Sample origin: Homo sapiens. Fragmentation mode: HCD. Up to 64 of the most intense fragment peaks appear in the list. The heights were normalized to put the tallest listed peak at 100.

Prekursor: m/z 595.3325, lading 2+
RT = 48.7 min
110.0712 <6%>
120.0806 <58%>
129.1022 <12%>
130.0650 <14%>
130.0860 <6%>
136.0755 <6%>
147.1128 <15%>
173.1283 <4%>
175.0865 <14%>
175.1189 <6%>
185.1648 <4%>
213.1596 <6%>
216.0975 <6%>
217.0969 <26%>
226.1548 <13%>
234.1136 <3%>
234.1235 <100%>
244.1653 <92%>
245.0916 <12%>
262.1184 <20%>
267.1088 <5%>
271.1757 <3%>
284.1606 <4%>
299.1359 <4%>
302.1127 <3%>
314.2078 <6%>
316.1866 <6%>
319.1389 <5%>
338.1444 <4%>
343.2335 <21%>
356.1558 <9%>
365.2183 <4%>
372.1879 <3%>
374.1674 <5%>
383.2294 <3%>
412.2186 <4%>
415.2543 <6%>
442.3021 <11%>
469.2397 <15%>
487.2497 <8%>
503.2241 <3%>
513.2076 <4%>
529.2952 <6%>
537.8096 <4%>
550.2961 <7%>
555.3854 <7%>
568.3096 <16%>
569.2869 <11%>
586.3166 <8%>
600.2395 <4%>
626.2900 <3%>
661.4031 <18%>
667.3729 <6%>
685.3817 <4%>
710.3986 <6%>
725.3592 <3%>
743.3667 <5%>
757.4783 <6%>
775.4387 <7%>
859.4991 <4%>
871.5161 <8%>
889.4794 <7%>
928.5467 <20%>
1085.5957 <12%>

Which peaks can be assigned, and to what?
y1 147.1128; y2 244.1653; y3 343.2335; y4 442.3021; y5 555.3854; y7 757.4783; y8 871.5161; y9 928.5467; b2 262.1184; b3 319.1389; y1-H2O 129.1022; y1-NH3 130.0860; y2-H2O 226.1548; b2-NH3 245.0916; b3-NH3 302.1127; a2 234.1235; int IV-CO 185.1648; int IV 213.1596; int NT 216.0975; int TIV 314.2078; int TTI 316.1866; int GNTT 374.1674; int TTIV 415.2543; F immonium 120.0806

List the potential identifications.
- NFGNTTIVVPK - firm